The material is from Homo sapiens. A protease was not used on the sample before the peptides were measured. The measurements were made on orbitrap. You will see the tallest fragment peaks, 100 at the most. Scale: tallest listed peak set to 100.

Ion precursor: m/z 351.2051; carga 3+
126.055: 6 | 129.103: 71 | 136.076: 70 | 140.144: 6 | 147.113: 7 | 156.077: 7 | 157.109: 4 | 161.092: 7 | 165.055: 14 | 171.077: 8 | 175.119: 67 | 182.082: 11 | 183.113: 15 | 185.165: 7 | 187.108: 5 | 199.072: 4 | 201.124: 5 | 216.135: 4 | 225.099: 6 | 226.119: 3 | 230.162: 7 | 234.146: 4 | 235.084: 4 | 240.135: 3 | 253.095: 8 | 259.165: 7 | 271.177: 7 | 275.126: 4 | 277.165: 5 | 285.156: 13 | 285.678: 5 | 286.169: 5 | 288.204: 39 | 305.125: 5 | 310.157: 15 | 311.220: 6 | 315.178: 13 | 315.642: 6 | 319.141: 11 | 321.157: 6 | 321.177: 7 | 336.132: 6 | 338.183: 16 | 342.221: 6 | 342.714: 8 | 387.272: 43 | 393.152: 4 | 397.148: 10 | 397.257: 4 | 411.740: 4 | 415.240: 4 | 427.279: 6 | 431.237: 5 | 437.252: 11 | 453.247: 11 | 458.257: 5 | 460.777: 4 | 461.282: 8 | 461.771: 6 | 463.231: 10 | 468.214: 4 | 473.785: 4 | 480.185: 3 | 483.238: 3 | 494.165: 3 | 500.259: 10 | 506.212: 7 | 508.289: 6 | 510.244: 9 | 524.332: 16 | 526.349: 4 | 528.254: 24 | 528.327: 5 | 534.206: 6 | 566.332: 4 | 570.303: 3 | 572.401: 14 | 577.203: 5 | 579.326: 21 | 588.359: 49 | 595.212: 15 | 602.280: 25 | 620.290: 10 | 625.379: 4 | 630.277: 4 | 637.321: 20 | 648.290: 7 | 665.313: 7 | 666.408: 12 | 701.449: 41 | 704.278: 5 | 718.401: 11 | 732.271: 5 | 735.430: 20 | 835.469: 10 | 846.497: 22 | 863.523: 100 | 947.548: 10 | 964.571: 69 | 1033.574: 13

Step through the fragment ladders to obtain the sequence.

The precursor at m/z 351.2051, charge 3+, has a neutral mass of 1050.593 Da.

In the y series, reading runs from the C-terminus and begins at water plus a proton (19.018):
y1 175.119: +156.101 = R
y2 338.183: +163.064 = Y
y3 437.252: +99.069 = V
y4 508.289: +71.037 = A
y5 579.326: +71.037 = A
y6 735.430: +156.104 = R
y7 863.523: +128.093 = K
y8 964.571: +101.048 = T
What is left from the last y ion to MH+: 87.03 = S

The sequence assigned to this spectrum is STKRAAVYR, and its computed mass is 1050.593 Da.

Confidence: almost certain, 99%
Fragment matches: y_1 at 175.119, y_2 at 338.183, y_3 at 437.252, y_4 at 508.289, y_5 at 579.326, y_6 at 735.430, y_7 at 863.523, y_8 at 964.571, y_1-H2O at 157.109, y_2-NH3 at 321.157, y_6-NH3 at 718.401, y_7-NH3 at 846.497, y_8-NH3 at 947.548, y_8-H2O 2+ at 473.785, b_2-H2O at 171.077, a_2 at 161.092, internal KRAA at 427.279, immonium Y at 136.076
Probably mixed in: EARGNHVIR, charge 3, m/z 351.20; its peaks: y_2 at 288.204, y_3 at 387.272, y_4 at 524.332, b_5 at 528.254, b_6 at 665.313